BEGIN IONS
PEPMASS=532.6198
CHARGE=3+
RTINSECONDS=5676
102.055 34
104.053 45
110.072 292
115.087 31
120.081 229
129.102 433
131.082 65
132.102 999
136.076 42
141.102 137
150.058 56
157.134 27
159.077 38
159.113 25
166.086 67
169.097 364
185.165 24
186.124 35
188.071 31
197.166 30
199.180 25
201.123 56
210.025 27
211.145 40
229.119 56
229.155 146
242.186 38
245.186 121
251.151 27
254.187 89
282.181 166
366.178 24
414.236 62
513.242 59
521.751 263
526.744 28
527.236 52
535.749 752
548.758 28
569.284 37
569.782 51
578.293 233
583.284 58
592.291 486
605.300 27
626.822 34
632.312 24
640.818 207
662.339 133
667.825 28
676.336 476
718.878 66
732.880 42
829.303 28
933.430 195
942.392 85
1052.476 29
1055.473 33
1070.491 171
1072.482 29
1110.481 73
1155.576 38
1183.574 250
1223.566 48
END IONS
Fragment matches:
ion	m/z
y1 +L	132.102
y2 +L	245.186
b2 +KI	242.186
b4 +GD	414.236
b8	933.430
b9 +H	1070.491
b9^2	535.749
b10 +L	1183.574
b10^2	592.291
b11^2 +P	640.818
b12^2 +A	676.336
b13^2 +L	732.880
b3-NH3	282.181
b3-H2O^2	141.102
b9-H2O	1052.476
b9-H2O^2	526.744
b9-NH3^2	527.236
b10-H2O^2	583.284
b12-NH3^2	667.825
a10	1155.576
int. PA	169.097
int. LP	211.145
int. HL	251.151
int. DHL	366.178
int. FDHL	513.242
E immonium	102.055
H immonium	110.072
F immonium	120.081
Candidate: KIGDQEFDHLPALL
Reliability: 0.99
Mods: none
Precursor error: +1.3 ppm
Intensity explained: 68%
Bond coverage: 8 of 13
Taxon: Homo sapiens
Precursor neutral mass: 1594.838 Da

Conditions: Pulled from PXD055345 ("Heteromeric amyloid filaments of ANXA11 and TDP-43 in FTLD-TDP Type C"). Sample species: Homo sapiens. The sample: material: prefrontal cortex, sarkosyl-insoluble filament extract; clinical group: FTLD-TDP type C; extract: sarkosyl-insoluble, chymotrypsin digest; fraction: 3. Digested with chymotrypsin. The spectra come from Q Exactive Plus, and fragmentation was by HCD.